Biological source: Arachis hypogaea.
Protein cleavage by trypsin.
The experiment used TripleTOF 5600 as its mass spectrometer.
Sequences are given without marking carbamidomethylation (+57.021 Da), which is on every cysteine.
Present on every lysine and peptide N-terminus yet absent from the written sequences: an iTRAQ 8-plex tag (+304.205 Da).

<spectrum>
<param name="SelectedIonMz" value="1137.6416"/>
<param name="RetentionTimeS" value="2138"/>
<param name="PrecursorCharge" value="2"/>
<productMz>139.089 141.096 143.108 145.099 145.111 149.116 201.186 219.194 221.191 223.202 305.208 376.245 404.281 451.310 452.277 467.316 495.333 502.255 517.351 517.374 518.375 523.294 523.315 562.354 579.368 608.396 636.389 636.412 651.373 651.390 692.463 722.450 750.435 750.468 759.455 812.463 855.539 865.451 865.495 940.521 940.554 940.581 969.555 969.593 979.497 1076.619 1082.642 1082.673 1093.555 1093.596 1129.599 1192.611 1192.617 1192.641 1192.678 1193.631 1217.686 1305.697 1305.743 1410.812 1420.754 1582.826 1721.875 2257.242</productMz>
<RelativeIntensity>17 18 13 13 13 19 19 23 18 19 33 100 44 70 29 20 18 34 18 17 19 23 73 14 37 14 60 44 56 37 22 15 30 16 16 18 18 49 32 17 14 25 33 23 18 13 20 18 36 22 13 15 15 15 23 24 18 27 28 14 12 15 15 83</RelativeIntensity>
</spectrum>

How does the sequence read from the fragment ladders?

The precursor m/z of 1137.6416 at charge 2+ translates to a neutral mass of 2273.269 Da.

y ladder (C-terminus first), start = water + proton (19.018):
y1 451.310: +432.292 = K(+304.21)
y2 579.368: +128.058 = Q
y3 692.463: +113.095 = L/I
y4 855.539: +163.076 = Y
Subtract the last y ion from the whole peptide (MH+): 1418.74 = a gap that this step does not resolve

b series read N-terminus first; origin at a proton (1.007):
b1 376.245: +375.238 = A with the terminal +304.21
b2 523.315: +147.070 = F
b3 651.373: +128.058 = Q
b4 750.435: +99.062 = V
b5 865.451: +115.016 = D
b6 979.497: +114.046 = N
b7 1093.555: +114.058 = N
b8 1192.617: +99.062 = V
b9 1305.697: +113.080 = L/I

Across the two ladders, b 1305.697 to the complement of y 855.539: 114.05 = N

The match is the peptide AFQVDNNVINYLQK. Its calculated mass is 2273.263 Da. These steps cannot tell L from I.

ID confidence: 0.99
Peak identities:
  305.208 intact tag
  376.245 b1
  451.310 y1
  495.333 a2
  523.315 b2
  562.354 y2-NH3
  579.368 y2
  651.373 b3
  692.463 y3
  722.450 a4
  750.435 b4
  812.463 y11(2+)
  855.539 y4
  865.451 b5
  969.555 y5
  979.497 b6
  1082.642 y6
  1093.555 b7
  1192.617 b8
  1305.697 b9
  1582.826 b11